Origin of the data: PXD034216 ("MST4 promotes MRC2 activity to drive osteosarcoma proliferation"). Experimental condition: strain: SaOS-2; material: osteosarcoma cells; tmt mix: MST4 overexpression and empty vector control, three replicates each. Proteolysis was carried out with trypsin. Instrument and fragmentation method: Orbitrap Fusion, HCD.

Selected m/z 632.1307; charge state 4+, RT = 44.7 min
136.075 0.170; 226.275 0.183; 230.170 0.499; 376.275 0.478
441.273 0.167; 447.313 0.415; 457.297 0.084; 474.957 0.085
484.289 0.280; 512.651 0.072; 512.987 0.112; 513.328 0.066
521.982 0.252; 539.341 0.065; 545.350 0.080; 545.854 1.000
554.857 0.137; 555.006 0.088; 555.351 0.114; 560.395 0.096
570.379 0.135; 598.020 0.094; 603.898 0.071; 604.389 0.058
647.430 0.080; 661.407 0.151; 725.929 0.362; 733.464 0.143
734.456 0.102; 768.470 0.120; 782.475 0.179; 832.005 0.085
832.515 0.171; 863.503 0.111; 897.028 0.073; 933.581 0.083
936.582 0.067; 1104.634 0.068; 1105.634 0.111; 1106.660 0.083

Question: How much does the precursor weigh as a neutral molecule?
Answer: 2524.494 Da, i.e. (m/z − 1.00728) × 4.

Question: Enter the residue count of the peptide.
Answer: 14 residues in total.

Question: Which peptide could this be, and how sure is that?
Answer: {"[TMT6plex]-K[TMT6plex]K[TMT6plex]FDDELVESSLAK[TMT6plex]": "secure, 99%"}

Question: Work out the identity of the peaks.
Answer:
| m/z | ion |
|---|---|
| 376.275 | y1 +K[TMT6plex] |
| 447.313 | y2 +A |
| 560.395 | y3 +L |
| 647.430 | y4 +S |
| 734.456 | y5 +S |
| 863.503 | y6 +E |
| 603.898 | b4 2+ |
| 661.407 | b5 2+ +D |
| 441.273 | b5 3+ |
| 725.929 | b6 2+ +E |
| 484.289 | b6 3+ |
| 782.475 | b7 2+ +L |
| 521.982 | b7 3+ |
| 832.005 | b8 2+ +V |
| 555.006 | b8 3+ |
| 598.020 | b9 3+ +E |
| 230.170 | whole tag |

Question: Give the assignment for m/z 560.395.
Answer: You are looking at y3 at m/z 560.395, which corresponds to the last 3 residues (LAK), charge 1+.